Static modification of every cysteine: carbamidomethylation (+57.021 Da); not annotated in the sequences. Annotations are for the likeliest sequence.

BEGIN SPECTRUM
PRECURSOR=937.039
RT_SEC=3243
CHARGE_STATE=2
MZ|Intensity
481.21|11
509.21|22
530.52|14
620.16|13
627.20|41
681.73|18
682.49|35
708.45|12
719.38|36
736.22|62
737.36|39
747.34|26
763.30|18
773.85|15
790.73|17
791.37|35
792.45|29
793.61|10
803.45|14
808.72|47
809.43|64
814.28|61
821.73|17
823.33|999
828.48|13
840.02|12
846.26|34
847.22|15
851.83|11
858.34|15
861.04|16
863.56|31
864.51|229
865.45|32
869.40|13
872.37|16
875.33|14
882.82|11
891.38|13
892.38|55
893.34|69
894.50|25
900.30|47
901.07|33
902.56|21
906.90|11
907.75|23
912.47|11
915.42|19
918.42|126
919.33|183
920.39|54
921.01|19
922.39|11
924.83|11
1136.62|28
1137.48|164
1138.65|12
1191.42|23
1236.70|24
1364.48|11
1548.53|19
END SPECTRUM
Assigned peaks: 509.21 = b_5, 682.49 = y_6, 719.38 = b_8-NH3, 736.22 = b_8, 737.36 = b_8 iso1, 823.33 = y_17^2+, 1137.48 = y_11, 1138.65 = y_11 iso1, 1191.42 = b_13, 1236.70 = y_12
Candidate: NLPPSGAVPVTGTPPHVVK[Label:13C(6)], fairly high, 90%
Elemental formula: C79[13C]6H139N23O24 | Intensity explained: 45% | Backbone bonds with an ion: 5 of 18 | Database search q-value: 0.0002 | Neutral mass: 1872.063 Da

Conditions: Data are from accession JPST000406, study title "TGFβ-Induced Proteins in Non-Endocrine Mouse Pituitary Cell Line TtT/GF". The sample analysed here came from Mus musculus. Sample details: strain: TtT/GF; material: cultured cells; silac mix: vehicle (light) and SB431542 TGFβ receptor I inhibitor (heavy); fraction: fraction 19. Protease for the digest: trypsin. The spectra were recorded on LTQ Orbitrap. Low-resolution MS/MS; allow 0.5 m/z on fragment masses.